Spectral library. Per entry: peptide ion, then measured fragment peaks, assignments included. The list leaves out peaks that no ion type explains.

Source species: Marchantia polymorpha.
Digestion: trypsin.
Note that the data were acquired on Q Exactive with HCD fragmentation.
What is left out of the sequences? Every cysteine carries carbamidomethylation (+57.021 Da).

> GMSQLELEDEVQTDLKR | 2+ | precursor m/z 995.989
101.071:31 Q immonium
102.056:17 E immonium
161.074:18 a2
175.120:74 y1
189.070:38 b2
216.098:100 int. SQ
386.148:32 b4-H2O
404.160:26 b4
416.300:49 y3
499.238:21 b5-H2O
517.241:18 b5
760.427:59 y6
859.490:30 y7
988.536:46 y8
1103.557:66 y9
1232.597:72 y10
1345.675:67 y11
1474.726:54 y12
Conf.: almost certain

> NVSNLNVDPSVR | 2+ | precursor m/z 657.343
169.098:12 int. VS-H2O
175.120:14 y1
186.124:94 a2
187.109:5 int. VS
202.083:13 int. SN
214.119:39 b2
228.135:8 int. NL
283.141:7 b3-H2O
284.124:4 b3-NH3
301.153:7 b3
397.185:5 b4-H2O
458.273:100 y4
511.252:4 b5-NH3
528.279:8 b5
573.302:14 y5
672.368:13 y6
786.412:34 y7
899.492:12 y8
1013.538:9 y9
1083.541:7 y10-NH3
1100.575:34 y10
Conf.: almost certain

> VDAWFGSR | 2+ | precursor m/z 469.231
120.081:18 F immonium
159.092:49 W immonium
175.119:18 y1
187.109:40 a2
215.103:85 b2
230.130:14 int. AW-CO
245.125:5 y2-NH3
258.123:17 int. AW
286.141:20 b3
319.172:34 y3
449.216:12 y4-NH3
466.241:100 y4
652.321:47 y5
723.359:72 y6
820.372:6 y7-H2O
838.385:61 y7
Conf.: almost certain